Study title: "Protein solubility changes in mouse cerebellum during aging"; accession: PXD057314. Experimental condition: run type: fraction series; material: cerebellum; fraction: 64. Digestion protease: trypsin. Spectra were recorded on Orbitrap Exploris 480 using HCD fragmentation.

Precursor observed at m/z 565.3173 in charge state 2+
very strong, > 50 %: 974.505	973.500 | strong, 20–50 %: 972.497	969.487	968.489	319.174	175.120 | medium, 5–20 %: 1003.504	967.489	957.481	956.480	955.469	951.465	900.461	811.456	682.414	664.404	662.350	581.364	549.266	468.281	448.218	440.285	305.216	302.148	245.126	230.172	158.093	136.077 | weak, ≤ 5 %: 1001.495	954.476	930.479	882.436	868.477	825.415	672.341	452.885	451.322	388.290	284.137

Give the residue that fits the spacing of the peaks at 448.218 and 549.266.
They sit 101.048 apart, and that matches threonine (T) (residue mass 101.048).

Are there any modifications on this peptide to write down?
Yes (a TMTpro tag on the N-terminus).

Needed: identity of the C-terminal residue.
Arginine [R].

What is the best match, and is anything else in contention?
(tmtpro)-YLTEGSR [near certain]

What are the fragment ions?
mz,ion
136.077,imm. Y
158.093,y1-NH3
175.120,y1
245.126,y2-NH3
302.148,y3-NH3
305.216,intact tag
319.174,y3
440.285,a1
448.218,y4
468.281,b1
549.266,y5
581.364,b2
662.350,y6
664.404,b3-H2O
682.414,b3
811.456,b4
868.477,b5